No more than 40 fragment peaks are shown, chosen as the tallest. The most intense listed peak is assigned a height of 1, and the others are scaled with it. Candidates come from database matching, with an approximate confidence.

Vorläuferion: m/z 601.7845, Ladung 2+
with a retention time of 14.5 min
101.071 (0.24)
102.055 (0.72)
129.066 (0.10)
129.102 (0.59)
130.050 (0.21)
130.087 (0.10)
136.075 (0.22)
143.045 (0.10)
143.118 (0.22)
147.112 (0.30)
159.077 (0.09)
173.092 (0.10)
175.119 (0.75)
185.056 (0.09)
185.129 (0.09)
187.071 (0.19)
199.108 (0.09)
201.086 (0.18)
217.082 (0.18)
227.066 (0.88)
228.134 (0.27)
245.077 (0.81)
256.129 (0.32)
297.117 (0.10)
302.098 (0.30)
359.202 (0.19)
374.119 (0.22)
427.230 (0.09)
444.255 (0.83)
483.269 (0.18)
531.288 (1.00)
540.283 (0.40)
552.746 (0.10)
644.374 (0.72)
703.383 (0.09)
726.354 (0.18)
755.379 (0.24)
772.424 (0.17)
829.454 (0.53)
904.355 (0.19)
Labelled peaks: 175.119: y1, 444.255: y4, 531.288: y5, 644.374: y6, 772.424: y7, 829.454: y8, 130.050: b1, 245.077: b2, 374.119: b3, 427.230: y4-NH3, 227.066: b2-H2O, 102.055: a1, 217.082: a2, 159.077: int EG-CO, 173.092: int AT, 187.071: int EG, 256.129: int SPA, 302.098: int DEG, 101.071: imm Q
Putative peptide: [Acetyl]-SDEGQLSPATR (confident)
Modified residues: acetylation on the N-terminus
Chemical formula: C48H79N15O21
Calculated mass: 1201.5575 Da
Bonds covered: 8 of 10
From protein: Plectin (PLEC, Q15149)
Protein positions: 714-724
Order not fixed by the main ion series: P8-T10

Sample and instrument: Source species: Homo sapiens. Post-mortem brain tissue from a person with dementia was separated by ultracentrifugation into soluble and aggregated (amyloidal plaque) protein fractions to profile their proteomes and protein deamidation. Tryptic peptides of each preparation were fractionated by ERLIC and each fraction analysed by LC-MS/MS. The sample: run type: fraction series; material: post-mortem brain tissue; clinical group: dementia; fraction: ERLIC fraction 16. Enzymatic digestion was performed using trypsin. Precursors were fragmented using HCD.